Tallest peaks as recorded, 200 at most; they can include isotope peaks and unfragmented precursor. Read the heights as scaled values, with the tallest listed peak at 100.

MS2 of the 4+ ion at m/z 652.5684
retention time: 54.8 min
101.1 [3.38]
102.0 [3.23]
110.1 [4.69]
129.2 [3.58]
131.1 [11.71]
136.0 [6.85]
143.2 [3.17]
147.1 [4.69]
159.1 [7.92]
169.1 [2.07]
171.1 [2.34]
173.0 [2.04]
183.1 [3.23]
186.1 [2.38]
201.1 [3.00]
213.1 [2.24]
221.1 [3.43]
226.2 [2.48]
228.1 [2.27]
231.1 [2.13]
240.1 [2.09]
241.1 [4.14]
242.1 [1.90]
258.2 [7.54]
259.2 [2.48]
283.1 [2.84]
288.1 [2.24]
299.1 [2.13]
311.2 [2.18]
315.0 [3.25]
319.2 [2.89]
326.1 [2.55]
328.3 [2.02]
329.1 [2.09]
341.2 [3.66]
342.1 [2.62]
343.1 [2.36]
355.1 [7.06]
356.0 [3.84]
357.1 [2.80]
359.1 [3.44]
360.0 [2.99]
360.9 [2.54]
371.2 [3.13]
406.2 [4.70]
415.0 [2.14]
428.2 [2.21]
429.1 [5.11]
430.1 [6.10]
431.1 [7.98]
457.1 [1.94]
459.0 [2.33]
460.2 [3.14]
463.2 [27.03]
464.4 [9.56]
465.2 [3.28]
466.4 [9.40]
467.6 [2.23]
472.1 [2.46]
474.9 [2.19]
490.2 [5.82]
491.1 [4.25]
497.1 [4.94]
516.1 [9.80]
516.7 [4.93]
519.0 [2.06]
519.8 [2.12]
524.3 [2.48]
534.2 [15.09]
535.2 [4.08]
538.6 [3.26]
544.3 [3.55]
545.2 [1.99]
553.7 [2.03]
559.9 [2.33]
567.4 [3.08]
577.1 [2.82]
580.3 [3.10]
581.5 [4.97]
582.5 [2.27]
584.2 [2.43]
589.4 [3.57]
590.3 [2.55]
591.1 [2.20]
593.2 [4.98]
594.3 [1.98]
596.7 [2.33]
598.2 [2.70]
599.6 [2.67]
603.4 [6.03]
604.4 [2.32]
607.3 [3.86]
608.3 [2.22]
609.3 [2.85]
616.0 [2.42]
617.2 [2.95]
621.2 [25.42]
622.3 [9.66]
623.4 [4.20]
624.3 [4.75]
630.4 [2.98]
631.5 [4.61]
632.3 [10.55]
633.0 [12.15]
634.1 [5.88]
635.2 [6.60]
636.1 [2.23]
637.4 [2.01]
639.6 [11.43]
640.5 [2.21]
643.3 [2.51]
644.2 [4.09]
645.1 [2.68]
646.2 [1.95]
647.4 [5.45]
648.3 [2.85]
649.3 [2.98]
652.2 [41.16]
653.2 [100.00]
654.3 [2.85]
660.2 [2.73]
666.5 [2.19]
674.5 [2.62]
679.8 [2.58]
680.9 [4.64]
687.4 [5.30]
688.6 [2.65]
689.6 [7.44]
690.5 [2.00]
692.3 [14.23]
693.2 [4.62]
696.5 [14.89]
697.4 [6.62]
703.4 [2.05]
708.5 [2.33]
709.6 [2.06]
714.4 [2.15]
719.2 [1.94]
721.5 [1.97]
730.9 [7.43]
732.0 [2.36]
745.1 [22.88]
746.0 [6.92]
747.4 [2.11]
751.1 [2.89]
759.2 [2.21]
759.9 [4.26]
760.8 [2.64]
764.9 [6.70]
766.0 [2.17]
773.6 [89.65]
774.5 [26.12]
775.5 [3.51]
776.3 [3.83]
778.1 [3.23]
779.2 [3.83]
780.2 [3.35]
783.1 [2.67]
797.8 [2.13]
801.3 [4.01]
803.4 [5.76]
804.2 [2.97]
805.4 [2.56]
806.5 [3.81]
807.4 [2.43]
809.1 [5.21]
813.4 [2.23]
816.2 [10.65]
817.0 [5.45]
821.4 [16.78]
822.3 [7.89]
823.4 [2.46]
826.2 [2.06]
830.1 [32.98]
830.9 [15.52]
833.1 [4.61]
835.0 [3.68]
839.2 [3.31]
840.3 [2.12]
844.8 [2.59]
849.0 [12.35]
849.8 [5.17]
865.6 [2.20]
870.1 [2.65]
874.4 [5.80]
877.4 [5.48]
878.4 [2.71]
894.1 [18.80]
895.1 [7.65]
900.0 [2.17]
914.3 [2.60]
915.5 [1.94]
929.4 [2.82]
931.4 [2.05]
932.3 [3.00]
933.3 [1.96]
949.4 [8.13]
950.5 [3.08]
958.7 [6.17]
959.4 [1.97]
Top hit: AGVLHDQREEAGPQGIQEASAGSGSR (99%)
Molecular formula: C105H171N37O41; Theoretical neutral mass: 2606.2433 Da; From protein: Coiled-coil domain-containing protein 8 homolog (Ccdc8, D3YZV8); Protein's organism: Mus musculus; Observed mass: 2606.244 Da
Annotation:
m/z 228.1: b3+
m/z 341.2: b4+
m/z 463.2: y5+
m/z 464.4: y5+ 13C
m/z 516.1: b15+++ or y6-H2O+
m/z 534.2: y6+
m/z 535.2: y6+ 13C
m/z 593.2: b6+
m/z 594.3: b6+ 13C
m/z 621.2: y7+
m/z 622.3: y7+ 13C
m/z 632.3: b12++
m/z 639.6: b18+++
m/z 692.3: y8+
m/z 693.2: y8+ 13C
m/z 745.1: b14++
m/z 773.6: b15++
m/z 821.4: y9+
m/z 822.3: y9+ 13C
m/z 830.1: b16++
m/z 877.4: b8+
m/z 878.4: b8+ 13C
m/z 894.1: b17++
m/z 949.4: y10+
m/z 950.5: y10+ 13C

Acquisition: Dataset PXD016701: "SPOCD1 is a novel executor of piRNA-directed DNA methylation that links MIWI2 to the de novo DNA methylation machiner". This one is from Mus musculus. Sample conditions: material: foetal testis; time: embryonic day 16.5; genotype: Spocd1 HA-tagged (Spocd1HA/+); treatment: benzonase; extract: anti-HA immunoprecipitation. Protease: trypsin. Instrument = Orbitrap Fusion Lumos; fragmentation = HCD. Fragments were measured at unit resolution, so match them within 0.5 m/z.